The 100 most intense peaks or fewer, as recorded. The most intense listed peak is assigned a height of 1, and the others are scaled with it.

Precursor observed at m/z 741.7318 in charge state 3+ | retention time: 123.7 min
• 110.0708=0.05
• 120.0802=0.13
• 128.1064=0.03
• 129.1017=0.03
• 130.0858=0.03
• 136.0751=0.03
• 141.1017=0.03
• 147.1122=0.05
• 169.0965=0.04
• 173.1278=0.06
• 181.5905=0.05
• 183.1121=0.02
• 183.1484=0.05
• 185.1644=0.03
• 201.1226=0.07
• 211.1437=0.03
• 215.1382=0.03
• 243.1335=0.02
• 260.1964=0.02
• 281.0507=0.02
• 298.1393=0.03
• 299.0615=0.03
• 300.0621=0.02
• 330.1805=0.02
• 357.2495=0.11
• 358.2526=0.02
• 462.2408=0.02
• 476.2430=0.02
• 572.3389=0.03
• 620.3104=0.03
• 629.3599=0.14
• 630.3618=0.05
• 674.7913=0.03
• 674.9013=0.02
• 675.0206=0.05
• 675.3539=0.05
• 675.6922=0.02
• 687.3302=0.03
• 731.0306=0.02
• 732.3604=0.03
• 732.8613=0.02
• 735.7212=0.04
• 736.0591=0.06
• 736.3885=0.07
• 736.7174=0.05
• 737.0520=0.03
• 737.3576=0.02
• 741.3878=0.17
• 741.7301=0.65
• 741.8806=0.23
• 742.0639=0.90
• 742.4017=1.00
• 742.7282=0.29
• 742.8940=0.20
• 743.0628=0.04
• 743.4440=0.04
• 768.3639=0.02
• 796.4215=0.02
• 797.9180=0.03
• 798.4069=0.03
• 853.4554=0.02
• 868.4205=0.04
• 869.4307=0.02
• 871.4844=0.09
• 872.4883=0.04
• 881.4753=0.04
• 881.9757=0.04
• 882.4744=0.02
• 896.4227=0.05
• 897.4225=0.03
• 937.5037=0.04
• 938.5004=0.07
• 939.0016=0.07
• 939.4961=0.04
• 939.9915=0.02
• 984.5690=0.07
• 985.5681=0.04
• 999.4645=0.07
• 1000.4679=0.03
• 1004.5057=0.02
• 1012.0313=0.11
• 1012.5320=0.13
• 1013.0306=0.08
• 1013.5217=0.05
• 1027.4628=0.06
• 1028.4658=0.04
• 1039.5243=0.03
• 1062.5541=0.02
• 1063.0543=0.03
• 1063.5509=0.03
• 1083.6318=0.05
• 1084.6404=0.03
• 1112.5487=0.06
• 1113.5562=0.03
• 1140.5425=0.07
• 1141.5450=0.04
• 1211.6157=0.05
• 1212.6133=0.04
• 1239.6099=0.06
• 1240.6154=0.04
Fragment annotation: none
Peptide call: no reliable match

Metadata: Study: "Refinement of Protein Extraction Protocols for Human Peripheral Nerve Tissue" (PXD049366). Sample species: Homo sapiens. enzyme=trypsin. Fragment spectra were generated by HCD and measured on Orbitrap Eclipse.